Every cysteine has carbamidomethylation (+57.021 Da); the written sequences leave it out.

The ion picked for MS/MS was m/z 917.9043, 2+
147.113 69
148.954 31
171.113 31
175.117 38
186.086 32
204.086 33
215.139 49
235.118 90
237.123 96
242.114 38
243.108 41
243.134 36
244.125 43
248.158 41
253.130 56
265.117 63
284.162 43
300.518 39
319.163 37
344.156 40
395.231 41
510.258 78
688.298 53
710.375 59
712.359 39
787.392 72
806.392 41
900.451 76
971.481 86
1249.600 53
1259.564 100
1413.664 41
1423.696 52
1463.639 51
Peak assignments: {"y1 +K": 147.113, "y2 +T": 248.158, "y3 +F": 395.231, "y4 +D": 510.258, "y6 +SI": 710.375, "y9 +GGF": 971.481, "y11 +CQ": 1259.564, "y13 +GF": 1463.639, "internal-GQG": 243.108}
Best match: ADGQGFCQGGFSIDFTK (prob. 0.99)
Formula: C80H115N21O27S; Monoisotopic mass: 1833.7992 Da; Error: -2.8 ppm; Intensity explained: 32%; Cleavages seen: 8 of 16; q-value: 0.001; Protein's organism: Homo sapiens; Order taken from the database: A1-Q4, G5-F6, C7-Q8, G9-F11, S12-I13

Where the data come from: Sample organism: Homo sapiens. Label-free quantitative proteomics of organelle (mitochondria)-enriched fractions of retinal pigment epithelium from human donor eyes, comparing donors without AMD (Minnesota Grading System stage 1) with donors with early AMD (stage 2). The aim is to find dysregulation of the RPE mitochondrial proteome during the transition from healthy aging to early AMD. The sample: material: retinal pigment epithelium, organelle-enriched fraction; clinical group: no AMD (Minnesota Grading System stage 1). Protease used: trypsin. Data were collected on Orbitrap Fusion Lumos.